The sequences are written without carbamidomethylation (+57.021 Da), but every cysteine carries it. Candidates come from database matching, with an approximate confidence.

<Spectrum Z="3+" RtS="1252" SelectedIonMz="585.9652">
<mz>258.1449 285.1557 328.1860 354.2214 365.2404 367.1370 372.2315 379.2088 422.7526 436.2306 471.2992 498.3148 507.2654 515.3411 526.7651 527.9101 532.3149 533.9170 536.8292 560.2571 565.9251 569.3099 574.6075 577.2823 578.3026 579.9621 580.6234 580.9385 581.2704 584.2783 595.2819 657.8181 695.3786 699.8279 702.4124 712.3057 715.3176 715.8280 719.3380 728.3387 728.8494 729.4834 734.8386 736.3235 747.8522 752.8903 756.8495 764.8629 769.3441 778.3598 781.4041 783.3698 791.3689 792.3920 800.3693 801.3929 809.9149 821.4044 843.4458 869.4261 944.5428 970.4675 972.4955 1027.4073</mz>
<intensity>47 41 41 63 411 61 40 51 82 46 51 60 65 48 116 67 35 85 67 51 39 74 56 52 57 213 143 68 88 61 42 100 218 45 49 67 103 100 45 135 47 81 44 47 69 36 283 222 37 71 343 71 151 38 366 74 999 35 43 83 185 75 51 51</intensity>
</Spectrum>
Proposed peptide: HGGDTLMAEDTLALRR
Confidence: confident
Formula: C72H122N24O25S
Cleavages seen: 9 of 15
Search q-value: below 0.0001
Organism: Myxococcus xanthus
Ion assignments:
365.24  y6²⁺
367.14  b4
422.75  y7²⁺
498.31  y4-NH3
515.34  y4
579.96  precursor-H2O³⁺
581.27  b6
695.38  y12²⁺
712.31  b7
729.48  y6
752.89  y13²⁺
781.40  y14²⁺
801.39  y15-NH3²⁺
809.91  y15²⁺
1027.41  b10

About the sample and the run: The sample is from Myxococcus xanthus DK 1622. The study asks how the phosphorylated single-domain response regulator EpsW activates exopolysaccharide biosynthesis in Myxococcus xanthus. It compares whole-cell proteomes of an epsW deletion mutant and wild type, and uses MiniTurbo proximity labelling (mTurbo-EpsW versus an sfGFP-mTurbo control) in wild type, difE and difD difG mutant backgrounds to find EpsW interaction partners. The sample: strain: DK1622 background; material: cells. The digestion used trypsin. The peptide ions were fragmented by HCD; the mass spectrometer was Orbitrap Exploris 480.